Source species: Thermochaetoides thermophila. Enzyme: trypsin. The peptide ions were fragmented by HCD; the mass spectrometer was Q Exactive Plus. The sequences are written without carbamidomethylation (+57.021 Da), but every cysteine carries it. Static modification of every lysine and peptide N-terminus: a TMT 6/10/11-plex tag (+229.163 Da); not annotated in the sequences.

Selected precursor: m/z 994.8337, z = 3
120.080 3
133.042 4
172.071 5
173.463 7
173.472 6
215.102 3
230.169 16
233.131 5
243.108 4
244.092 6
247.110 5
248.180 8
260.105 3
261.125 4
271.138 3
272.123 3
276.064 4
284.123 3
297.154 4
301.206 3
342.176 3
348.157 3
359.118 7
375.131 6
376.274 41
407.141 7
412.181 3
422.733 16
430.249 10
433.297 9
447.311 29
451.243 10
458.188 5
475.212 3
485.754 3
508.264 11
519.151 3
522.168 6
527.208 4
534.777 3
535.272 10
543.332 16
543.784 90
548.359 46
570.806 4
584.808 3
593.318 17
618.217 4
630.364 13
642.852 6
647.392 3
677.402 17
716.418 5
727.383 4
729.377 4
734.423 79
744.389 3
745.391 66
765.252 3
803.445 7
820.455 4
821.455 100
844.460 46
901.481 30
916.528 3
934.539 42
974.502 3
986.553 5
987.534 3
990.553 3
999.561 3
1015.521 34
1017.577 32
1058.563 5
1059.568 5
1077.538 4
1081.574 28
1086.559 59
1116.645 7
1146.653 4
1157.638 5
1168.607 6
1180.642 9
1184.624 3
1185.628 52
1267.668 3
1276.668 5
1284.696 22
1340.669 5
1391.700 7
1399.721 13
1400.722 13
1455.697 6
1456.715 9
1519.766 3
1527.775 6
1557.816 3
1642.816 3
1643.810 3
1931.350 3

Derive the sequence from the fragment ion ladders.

From precursor m/z 994.8337 and charge 3+, the neutral mass comes to 2981.479 Da.

y ions: C-terminus first, starting mass water plus a proton (19.018):
y1 376.274: +357.256 = K(+229.16)
y2 447.311: +71.037 = A
y3 548.359: +101.048 = T
y4 677.402: +129.043 = E
y5 734.423: +57.021 = G
y6 821.455: +87.032 = S
y7 934.539: +113.084 = L/I
y8 1081.574: +147.035 = M(+15.99)
y9 1180.642: +99.068 = V
y10 1340.669: +160.027 = C(+57.02)
y11 1455.697: +115.028 = D
Gap between the last y ion and the whole peptide (MH+): 1526.79 = a stretch that the mass alone does not identify

b ladder, read from the N-terminal end, beginning with a proton (1.007):
b1 301.206: +300.199 = A with the terminal +229.16
b2 430.249: +129.043 = E
b3 543.332: +113.083 = L/I
b4 630.364: +87.032 = S
b5 745.391: +115.027 = D
b6 844.460: +99.069 = V
b7 901.481: +57.021 = G
b8 1015.521: +114.040 = N
b9 1086.559: +71.038 = A
b10 1185.628: +99.069 = V
b11 1284.696: +99.068 = V
b12 1399.721: +115.025 = D
b 1527.775: +128.054 = a mass that would fit Q, or A + G
b 1642.816: +115.041 = D

Putting the steps together: AELSDVGNAVVD(128.054 Da)DCVM(+15.99)LSGETAK. This is not a full sequence. Read L as L or I.

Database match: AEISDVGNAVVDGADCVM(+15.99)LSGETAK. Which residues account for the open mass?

Gap 128.054 -> GA (128.059)
The peptide's calculated mass is 2981.473 Da.

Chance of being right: 99%
Peak annotations: imm C(cam) at 133.042, int(GN) at 172.071, int(DV) at 215.102, intact tag at 230.169, int(M(+15.99)L-CO) at 233.131, int(GNA) at 243.108, int(DGA) at 244.092, int(VM(+15.99)) at 247.110, int(CV) at 260.105, int(M(+15.99)L) at 261.125, int(VGN) at 271.138, int(DVG) at 272.123, int(DC) at 276.064, b1 at 301.206, int(VGNA) at 342.176, int(M(+15.99)LS) at 348.157, int(DGAD) at 359.118, int(DCV) at 375.131, y1 at 376.274, int(CVM(+15.99)) at 407.141, b2 at 430.249, y2 at 447.311, int(DCVM(+15.99)) at 522.168, b3 at 543.332, y3 at 548.359, b4 at 630.364, y4 at 677.402, y5-H2O at 716.418, b5-H2O at 727.383, y5 at 734.423, b5 at 745.391, y6-H2O at 803.445, y6 at 821.455, b6 at 844.460, b7 at 901.481, y7-H2O at 916.528, y7 at 934.539, a8 at 987.534, b8 at 1015.521, y8-CH4SO at 1017.577, a9 at 1058.563, a9 13C at 1059.568, y8 at 1081.574, b9 at 1086.559, y9-CH4SO at 1116.645, a10 at 1157.638, b10-NH3 at 1168.607, y9 at 1180.642, b10 at 1185.628, b11-NH3 at 1267.668, y10-CH4SO at 1276.668, b11 at 1284.696, y10 at 1340.669, y11-CH4SO at 1391.700, b12 at 1399.721, b12 13C at 1400.722, y11 at 1455.697, y13-CH4SO at 1519.766, b14 at 1527.775, b15 at 1642.816, b15 13C at 1643.810